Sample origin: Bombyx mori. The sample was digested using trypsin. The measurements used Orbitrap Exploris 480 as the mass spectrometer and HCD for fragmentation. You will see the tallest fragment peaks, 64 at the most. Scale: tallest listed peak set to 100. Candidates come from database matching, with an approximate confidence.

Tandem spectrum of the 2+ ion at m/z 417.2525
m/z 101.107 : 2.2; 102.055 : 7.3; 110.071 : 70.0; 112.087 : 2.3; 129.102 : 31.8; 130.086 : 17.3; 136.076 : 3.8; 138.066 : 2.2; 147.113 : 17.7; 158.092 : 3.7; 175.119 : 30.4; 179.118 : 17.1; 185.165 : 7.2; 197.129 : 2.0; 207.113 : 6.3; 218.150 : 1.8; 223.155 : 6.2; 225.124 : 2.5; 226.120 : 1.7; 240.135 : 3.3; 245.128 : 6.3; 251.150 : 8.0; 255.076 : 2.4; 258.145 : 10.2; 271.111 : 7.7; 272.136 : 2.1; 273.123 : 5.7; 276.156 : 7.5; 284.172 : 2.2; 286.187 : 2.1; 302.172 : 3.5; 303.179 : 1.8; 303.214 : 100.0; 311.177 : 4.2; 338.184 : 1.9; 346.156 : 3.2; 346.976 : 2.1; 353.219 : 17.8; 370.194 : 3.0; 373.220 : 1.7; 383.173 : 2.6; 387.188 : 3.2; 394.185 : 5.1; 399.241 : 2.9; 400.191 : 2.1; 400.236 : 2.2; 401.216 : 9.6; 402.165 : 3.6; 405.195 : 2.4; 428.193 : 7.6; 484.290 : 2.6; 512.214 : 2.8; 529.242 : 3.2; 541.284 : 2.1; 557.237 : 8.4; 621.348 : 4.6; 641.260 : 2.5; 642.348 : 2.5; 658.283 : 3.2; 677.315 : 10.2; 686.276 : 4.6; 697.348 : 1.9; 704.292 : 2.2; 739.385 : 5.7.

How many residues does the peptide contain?
7 amino acid residues.

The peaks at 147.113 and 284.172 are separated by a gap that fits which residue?
The separation is 137.059, consistent with histidine (H) at residue mass 137.059.

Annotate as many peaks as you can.
imm(H) at 110.071 | y1-H2O at 129.102 | y1 at 147.113 | y1-NH3 at 130.086 | a2 at 185.165 | y5 at 621.348 | y5++ at 311.177 | y5-H2O++ at 302.172 | y4 at 484.290 | y2 at 284.172 | imm(K) at 101.107 | internal HSL at 338.184

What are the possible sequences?
IVHSLHK, probability 0.98

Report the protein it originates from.
Gem-associated protein 5 (A0A8R2DLY2), residues 458 to 464.

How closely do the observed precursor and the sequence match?
The calculated m/z is 417.2532, so the error is -1.8 ppm.